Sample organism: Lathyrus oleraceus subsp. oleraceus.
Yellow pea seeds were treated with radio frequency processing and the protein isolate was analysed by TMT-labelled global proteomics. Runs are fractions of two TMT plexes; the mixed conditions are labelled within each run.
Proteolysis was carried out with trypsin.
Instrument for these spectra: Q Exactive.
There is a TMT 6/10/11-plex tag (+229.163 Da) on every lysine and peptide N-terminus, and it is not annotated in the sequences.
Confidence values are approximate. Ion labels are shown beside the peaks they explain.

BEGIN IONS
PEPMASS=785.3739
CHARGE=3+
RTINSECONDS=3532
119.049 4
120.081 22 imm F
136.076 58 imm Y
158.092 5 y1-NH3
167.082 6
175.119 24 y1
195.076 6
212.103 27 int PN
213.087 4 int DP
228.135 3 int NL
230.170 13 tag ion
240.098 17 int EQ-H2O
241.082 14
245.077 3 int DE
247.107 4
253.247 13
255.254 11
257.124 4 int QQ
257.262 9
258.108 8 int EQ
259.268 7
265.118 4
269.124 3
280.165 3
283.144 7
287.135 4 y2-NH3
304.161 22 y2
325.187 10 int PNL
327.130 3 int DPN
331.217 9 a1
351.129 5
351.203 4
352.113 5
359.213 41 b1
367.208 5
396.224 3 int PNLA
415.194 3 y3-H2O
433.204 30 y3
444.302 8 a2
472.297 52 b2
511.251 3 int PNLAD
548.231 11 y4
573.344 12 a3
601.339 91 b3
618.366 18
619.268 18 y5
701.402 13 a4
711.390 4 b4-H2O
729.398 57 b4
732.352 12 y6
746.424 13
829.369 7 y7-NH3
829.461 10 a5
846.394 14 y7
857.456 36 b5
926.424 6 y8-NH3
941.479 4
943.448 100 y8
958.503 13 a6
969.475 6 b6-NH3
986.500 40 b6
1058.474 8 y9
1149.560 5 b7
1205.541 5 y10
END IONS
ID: ELEQQEYFDPNLADEER
Match confidence: 0.99
Not ruled out: -
Precursor mass error: +3.6 ppm
Matched intensity: 85%
Bond coverage: 16 of 16
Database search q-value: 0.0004
Source protein: Hsp70-Hsp90 organizing protein 2 (KIW84_025240, A0A9D4YIN8)
Residues: 379-395
Measured neutral mass: 2353.100 Da
Order taken from the database: none